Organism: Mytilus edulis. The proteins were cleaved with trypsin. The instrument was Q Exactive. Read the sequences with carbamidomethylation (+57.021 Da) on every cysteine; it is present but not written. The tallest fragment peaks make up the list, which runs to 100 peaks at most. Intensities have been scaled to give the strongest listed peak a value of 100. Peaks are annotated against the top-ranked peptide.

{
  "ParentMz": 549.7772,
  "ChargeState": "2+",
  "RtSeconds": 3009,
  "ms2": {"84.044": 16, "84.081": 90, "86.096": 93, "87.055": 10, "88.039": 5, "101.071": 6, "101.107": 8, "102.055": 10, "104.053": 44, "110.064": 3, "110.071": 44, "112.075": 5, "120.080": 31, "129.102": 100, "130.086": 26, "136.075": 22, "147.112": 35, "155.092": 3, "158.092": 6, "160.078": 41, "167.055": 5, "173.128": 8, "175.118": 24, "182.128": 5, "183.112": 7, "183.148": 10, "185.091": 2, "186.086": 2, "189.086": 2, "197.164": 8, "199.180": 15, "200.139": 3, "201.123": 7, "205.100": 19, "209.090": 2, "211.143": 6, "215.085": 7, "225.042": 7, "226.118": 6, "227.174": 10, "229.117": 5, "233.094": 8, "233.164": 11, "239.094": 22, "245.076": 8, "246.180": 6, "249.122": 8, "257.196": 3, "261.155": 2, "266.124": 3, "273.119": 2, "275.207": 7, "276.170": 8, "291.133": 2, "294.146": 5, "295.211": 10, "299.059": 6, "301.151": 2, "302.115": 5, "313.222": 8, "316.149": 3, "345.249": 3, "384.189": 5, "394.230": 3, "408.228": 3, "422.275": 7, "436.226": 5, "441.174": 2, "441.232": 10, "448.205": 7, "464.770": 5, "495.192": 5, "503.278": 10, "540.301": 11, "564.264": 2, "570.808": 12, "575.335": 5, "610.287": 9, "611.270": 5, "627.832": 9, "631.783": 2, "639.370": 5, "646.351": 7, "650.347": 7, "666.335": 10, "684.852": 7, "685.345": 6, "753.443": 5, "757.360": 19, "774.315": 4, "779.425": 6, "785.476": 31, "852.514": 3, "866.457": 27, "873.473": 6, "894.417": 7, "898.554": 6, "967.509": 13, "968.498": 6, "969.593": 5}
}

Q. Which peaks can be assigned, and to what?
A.
84.04: Imm-E-H2O
84.08: Imm-K-NH3
86.10: Imm-L/I
88.04: Imm-D
101.11: Imm-K
102.06: Imm-E
104.05: Imm-M
120.08: Imm-F
129.10: y1-H2O
130.09: y1-NH3
147.11: y1
205.10: a2
215.09: b2-H2O
233.09: b2
257.20: y2-H2O
275.21: y2
302.12: b3-H2O
316.15: internal-SLD
422.28: y3
779.43: y6
866.46: y7
967.51: y8

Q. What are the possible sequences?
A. MTSLDEFKK
Estimated confidence: 99%

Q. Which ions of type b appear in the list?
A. b2.

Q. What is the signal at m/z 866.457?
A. Ion y7 is the peak at m/z 866.457: the last 7 residues (SLDEFKK), charge 1+.

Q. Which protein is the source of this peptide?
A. Methenyltetrahydrofolate synthase domain-containing protein (MEDL_30568, A0A8S3SCC6), residues 59 to 67.

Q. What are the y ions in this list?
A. y1, y2, y3, y6, y7 and y8.